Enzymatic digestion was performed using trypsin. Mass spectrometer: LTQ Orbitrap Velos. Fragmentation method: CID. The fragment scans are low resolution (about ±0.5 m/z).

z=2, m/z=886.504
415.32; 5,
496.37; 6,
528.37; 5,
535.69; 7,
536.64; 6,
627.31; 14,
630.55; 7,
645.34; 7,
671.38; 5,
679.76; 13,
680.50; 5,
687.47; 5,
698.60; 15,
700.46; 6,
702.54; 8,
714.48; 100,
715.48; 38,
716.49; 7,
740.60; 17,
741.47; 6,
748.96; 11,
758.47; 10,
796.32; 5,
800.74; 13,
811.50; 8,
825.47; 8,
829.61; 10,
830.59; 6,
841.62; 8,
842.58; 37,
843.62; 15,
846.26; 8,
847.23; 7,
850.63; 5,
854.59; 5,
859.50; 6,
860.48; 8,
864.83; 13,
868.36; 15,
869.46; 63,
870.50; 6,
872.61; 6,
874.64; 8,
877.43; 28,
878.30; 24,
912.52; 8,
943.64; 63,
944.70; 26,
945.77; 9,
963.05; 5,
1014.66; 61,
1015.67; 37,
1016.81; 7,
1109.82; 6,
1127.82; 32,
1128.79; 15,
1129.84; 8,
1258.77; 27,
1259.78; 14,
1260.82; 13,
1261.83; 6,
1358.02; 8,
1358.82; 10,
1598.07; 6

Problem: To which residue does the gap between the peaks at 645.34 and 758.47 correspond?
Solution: Taking the difference yields 113.13, in agreement with leucine or isoleucine (L/I), residue mass 113.08.

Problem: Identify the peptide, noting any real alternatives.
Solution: ATLEVMLATKPTEVIR, probability 99%

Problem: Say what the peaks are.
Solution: 415.32 = b4 | 496.37 = b5-H2O | 627.31 = b6-H2O | 645.34 = b6 | 679.76 = y12++ | 714.48 = y6 | 715.48 = y6 isotope | 740.60 = b7-H2O | 758.47 = b7 | 800.74 = y14++ | 811.50 = b8-H2O | 825.47 = y7-NH3 | 829.61 = b8 | 830.59 = b8 isotope | 842.58 = y7 | 843.62 = y7 isotope | 877.43 = precursor-H2O++ | 912.52 = b9-H2O | 943.64 = y8 | 944.70 = y8 isotope | 1014.66 = y9 | 1015.67 = y9 isotope | 1109.82 = y10-H2O | 1127.82 = y10 | 1128.79 = y10 isotope | 1258.77 = y11 | 1259.78 = y11 isotope | 1598.07 = b15

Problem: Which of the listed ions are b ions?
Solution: b4, b6, b7, b8 and b15.

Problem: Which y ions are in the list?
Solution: y6, y7, y8, y9, y10, y11, y12 and y14.